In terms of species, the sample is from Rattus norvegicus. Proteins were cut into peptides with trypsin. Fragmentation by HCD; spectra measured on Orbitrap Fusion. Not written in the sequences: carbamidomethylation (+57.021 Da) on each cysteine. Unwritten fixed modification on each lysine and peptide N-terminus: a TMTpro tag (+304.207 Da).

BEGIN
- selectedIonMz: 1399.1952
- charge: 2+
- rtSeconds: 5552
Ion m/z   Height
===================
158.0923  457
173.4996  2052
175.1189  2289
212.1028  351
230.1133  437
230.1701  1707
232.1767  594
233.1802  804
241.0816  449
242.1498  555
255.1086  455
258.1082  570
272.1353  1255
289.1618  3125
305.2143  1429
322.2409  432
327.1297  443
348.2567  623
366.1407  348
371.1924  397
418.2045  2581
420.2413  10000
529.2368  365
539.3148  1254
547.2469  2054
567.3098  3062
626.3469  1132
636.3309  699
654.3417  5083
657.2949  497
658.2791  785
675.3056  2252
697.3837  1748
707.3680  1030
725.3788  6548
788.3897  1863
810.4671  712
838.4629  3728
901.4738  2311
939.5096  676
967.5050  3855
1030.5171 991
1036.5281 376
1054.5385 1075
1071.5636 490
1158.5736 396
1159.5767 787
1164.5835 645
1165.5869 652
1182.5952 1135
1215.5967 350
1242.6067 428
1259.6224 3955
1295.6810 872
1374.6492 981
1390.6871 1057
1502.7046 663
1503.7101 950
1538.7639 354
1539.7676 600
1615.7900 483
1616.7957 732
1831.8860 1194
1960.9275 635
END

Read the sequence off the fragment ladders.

The precursor m/z of 1399.1952 at charge 2+ translates to a neutral mass of 2796.376 Da.

y series from the C-terminal end, starting value H2O + H+ (19.018):
y1 175.1189: +156.1011 = R
y2 289.1618: +114.0429 = N
y3 418.2045: +129.0427 = E
y4 547.2469: +129.0424 = E
y5 675.3056: +128.0587 = Q
y6 788.3897: +113.0841 = L/I
y7 901.4738: +113.0841 = L/I
y8 1030.5171: +129.0433 = E
y9 1158.5736: +128.0565 = Q
y10 1259.6224: +101.0488 = T
y11 1374.6492: +115.0268 = D
y12 1502.7046: +128.0554 = Q
y13 1615.7900: +113.0854 = L/I
Last y ion to MH+: 1181.59 = a gap, not read here

b ions: N-terminus first, starting mass one proton (1.007):
b1 420.2413: +419.2340 = D with the terminal +304.21
b2 567.3098: +147.0685 = F
b3 654.3417: +87.0319 = S
b4 725.3788: +71.0371 = A
b5 838.4629: +113.0841 = L/I
b6 967.5050: +129.0421 = E
b7 1054.5385: +87.0335 = S
b8 1182.5952: +128.0567 = Q
b9 1295.6810: +113.0858 = L/I
b11 1538.7639: +243.0829 = a mass that would fit D + Q, or E + N, or G + W

So the match is DFSALESQLQDTQELLQEENR, and its mass works out to 2796.374 Da. The mass differences alone cannot distinguish L from I.

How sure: 99%
Peaks accounted for: 175.1189: y1+ | 289.1618: y2+ | 418.2045: y3+ | 547.2469: y4+ | 675.3056: y5+ | 788.3897: y6+ | 901.4738: y7+ | 1030.5171: y8+ | 1158.5736: y9+ | 1259.6224: y10+ | 1374.6492: y11+ | 1502.7046: y12+ | 1615.7900: y13+ | 420.2413: b1+ | 567.3098: b2+ | 654.3417: b3+ | 725.3788: b4+ | 838.4629: b5+ | 967.5050: b6+ | 1054.5385: b7+ | 1182.5952: b8+ | 1295.6810: b9+ | 1538.7639: b11+ | 158.0923: y1-NH3+ | 272.1353: y2-NH3+ | 529.2368: y4-H2O+ | 657.2949: y5-H2O+ | 658.2791: y5-NH3+ | 1242.6067: y10-NH3+ | 636.3309: b3-H2O+ | 707.3680: b4-H2O+ | 1036.5281: b7-H2O+ | 1164.5835: b8-H2O+ | 539.3148: a2+ | 626.3469: a3+ | 697.3837: a4+ | 810.4671: a5+ | 939.5096: a6+ | 1390.6871: precursor-NH3++ | 212.1028: internal TQ-H2O | 230.1133: internal TQ | 242.1498: internal QL | 258.1082: internal QE | 371.1924: internal QEL | 305.2143: cleaved tag | 1165.5869: b8-H2O+ M+1 | 1503.7101: y12+ M+1 | 1539.7676: b11+ M+1 | 1616.7957: y13+ M+1